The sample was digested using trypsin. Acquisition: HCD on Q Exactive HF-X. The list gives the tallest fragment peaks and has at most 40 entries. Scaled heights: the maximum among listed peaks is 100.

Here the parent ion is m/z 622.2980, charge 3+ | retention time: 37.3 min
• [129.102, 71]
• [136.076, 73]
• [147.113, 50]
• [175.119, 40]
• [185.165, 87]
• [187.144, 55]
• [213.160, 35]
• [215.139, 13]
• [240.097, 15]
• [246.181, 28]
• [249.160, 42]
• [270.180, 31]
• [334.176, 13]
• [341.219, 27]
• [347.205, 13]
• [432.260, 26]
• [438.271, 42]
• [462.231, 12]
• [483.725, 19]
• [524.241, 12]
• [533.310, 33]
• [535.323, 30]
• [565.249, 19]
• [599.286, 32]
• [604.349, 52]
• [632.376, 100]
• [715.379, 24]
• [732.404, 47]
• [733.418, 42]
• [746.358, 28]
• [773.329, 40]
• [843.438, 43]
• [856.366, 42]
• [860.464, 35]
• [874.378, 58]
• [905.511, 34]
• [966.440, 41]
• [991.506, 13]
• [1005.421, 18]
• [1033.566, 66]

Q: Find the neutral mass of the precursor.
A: From (m/z − 1.00728) × 3 we get 1863.872 Da.

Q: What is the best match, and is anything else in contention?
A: KQEEEETMQQATWVK
ID confidence: 99%

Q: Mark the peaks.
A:
129.10	y1-H2O
147.11	y1
246.18	y2
432.26	y3
533.31	y4
604.35	y5
715.38	y6-NH3
732.40	y6
773.33	b6
843.44	y7-NH3
856.37	b7-H2O
860.46	y7
874.38	b7
991.51	y8
1005.42	b8
Probable second peptide in the scan: LYGYFHDATR, charge 2, m/z 621.80; its peaks: y1 175.12, b3 334.18, y3 347.21, y4 462.23, y5 599.29, y6 746.36, y8 966.44